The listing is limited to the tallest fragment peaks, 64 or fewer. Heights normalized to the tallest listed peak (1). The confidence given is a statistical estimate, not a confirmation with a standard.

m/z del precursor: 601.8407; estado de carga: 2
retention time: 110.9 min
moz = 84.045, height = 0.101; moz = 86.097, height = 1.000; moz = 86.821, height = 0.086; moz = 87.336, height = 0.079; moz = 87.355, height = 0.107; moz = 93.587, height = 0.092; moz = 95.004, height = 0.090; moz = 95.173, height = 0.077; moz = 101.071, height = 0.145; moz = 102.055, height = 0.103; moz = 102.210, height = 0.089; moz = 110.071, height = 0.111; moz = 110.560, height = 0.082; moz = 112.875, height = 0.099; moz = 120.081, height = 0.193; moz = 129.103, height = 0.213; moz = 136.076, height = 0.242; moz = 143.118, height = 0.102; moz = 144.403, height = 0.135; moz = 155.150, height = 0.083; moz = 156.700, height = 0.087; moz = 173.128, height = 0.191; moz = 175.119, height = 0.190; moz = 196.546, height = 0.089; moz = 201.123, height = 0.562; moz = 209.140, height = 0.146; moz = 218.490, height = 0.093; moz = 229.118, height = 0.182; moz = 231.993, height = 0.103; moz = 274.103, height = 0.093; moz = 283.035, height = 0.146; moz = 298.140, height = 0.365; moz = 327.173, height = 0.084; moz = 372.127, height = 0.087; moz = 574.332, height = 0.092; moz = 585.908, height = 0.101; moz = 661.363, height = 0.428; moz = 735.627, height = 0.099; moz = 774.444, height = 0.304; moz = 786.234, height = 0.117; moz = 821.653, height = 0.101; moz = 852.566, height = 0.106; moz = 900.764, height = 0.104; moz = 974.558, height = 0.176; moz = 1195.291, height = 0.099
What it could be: {"DISLLSSIAQR": "secure"}
Modified residues: none
Calculated monoisotopic mass: 1201.6667 Da
Mass error: +0.2 ppm
Intensity explained: 48%
Cleavages seen: 5 of 10
Species: Sparus aurata
Labelled peaks: immonium Q-NH3 at 84.045 | immonium L/I at 86.097 | immonium Q at 101.071 | y1+ at 175.119 | a2+ at 201.123 | b2+ at 229.118 | b3-H2O+ at 298.140 | y5+ at 574.332 | y6+ at 661.363 | y7+ at 774.444 | y9+ at 974.558

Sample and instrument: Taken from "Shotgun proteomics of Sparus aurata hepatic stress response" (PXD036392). In terms of species, the sample is from Sparus aurata. Conditions of this sample: material: liver; trial: net handling; time: 45 days. Proteolysis was carried out with trypsin. The spectra were recorded on Q Exactive.